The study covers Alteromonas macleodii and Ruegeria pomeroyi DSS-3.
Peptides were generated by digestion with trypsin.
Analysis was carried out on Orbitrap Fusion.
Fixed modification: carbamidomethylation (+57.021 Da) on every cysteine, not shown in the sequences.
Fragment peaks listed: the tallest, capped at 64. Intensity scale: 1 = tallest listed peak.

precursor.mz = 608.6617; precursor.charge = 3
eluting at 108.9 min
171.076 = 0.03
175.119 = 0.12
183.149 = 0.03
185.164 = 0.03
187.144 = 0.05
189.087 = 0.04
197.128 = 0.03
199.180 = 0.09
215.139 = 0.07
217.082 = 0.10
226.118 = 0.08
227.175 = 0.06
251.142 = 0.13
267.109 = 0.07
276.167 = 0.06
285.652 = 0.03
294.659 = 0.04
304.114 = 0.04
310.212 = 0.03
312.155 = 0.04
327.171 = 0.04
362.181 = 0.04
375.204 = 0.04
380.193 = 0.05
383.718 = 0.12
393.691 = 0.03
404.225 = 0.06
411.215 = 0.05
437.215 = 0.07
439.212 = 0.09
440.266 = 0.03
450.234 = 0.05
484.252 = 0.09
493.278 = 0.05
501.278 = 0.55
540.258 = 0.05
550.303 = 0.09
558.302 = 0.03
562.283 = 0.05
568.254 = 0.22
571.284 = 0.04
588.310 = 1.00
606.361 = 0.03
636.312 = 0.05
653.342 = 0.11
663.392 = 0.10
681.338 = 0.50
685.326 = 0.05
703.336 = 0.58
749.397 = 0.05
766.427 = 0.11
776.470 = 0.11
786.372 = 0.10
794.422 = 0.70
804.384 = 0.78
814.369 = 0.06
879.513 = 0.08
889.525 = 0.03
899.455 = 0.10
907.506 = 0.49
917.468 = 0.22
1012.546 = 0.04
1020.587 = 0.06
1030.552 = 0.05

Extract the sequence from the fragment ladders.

In neutral form, the 3+ precursor at m/z 608.6617 has a mass of 1822.963 Da.

y series, C-terminal end first, starting from the mass of water plus a proton (19.018):
y1 175.119: +156.101 = R
y2 276.167: +101.048 = T
y3 404.225: +128.058 = Q
y4 501.278: +97.053 = P
y5 588.310: +87.032 = S
y6 703.336: +115.026 = D
y7 804.384: +101.048 = T
y8 917.468: +113.084 = L/I
y9 1030.552: +113.084 = L/I
What is left from the last y ion to MH+: 793.42 = a gap, left open

With a proton (1.007) as the starting point, the b ladder from the N-terminus reads:
b? 439.212: +438.205 = a gap, left open
b? 568.254: +129.042 = E
b? 681.338: +113.084 = L/I
b? 794.422: +113.084 = L/I
b? 907.506: +113.084 = L/I
b? 1020.587: +113.081 = L/I

From these steps alone: [438.205 Da]ELLLLTDSPQTR. Leu and Ile weigh the same, so both are written L.

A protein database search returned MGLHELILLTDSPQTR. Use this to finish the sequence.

MGLH weighs 438.205, for the gap of 438.205.
The whole peptide comes to 1822.961 Da, against 1822.963 measured.

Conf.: near certain, 99%
Assignments:
- y5, 588.31
- y7, 804.38
- b7, 794.42
- y6, 703.34
- y4, 501.28
- b6, 681.34
- b8, 907.51
- y8, 917.47
- b5, 568.25
- y4 2+, 251.14
- y1, 175.12
- b12-H2O 2+, 653.34
- a7, 766.43
- y8-H2O, 899.46
- internal TD, 217.08
- y7-H2O, 786.37
- internal LI-CO, 199.18
- y4-NH3, 484.25
- b4, 439.21
- internal PQ, 226.12
- a8, 879.51
- internal LT, 215.14
- internal GLHE, 437.22
- internal HE, 267.11
- internal LI, 227.18
- y3, 404.23
- y2, 276.17
- b9, 1020.59
- internal LT-CO, 187.14
- internal LHE, 380.19
- internal LHEL, 493.28
- a4, 411.22
- y9, 1030.55
- y6-H2O, 685.33
- y8-H2O 2+, 450.23
- a5, 540.26
- y9-H2O, 1012.55
- internal TD-CO, 189.09
- y5-NH3, 571.28
- y5 2+, 294.66
- internal LHE-H2O, 362.18
- internal TDS, 304.11
- internal LT-H2O, 197.13
- y7-H2O 2+, 393.69
- y5-H2O 2+, 285.65